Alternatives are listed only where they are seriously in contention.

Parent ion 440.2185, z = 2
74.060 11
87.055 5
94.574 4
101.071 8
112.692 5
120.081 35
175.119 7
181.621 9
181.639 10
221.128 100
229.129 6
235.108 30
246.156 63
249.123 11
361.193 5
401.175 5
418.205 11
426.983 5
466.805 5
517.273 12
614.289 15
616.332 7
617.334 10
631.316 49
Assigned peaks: y(1) at 175.119 | y(2) at 246.156 | y(4) at 418.205 | y(5) at 517.273 | y(6) at 631.316 | b(2) at 249.123 | y(2)-17 at 229.129 | y(4)-17 at 401.175 | y(6)-17 at 614.289 | a(1) at 74.060 | a(2) at 221.128 | N immonium at 87.055 | F immonium at 120.081
Best match: TFNVGDAR
Est. probability: 99%
Chemical formula: C37H58N12O13 | Share of listed intensity explained: 77% | Neutral mass: 878.422 Da | Peptide ends: one end was not made by the enzyme

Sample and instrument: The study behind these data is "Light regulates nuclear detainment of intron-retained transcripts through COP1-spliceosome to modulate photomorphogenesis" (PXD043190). The sample analysed here came from Arabidopsis thaliana. Experimental condition: genotype: DCS2 overexpression (YFP tag); treatment: immunoprecipitation bait DCS2 (YFP tag). Digestion was done with trypsin. Instrument: Orbitrap Fusion; fragmentation: HCD.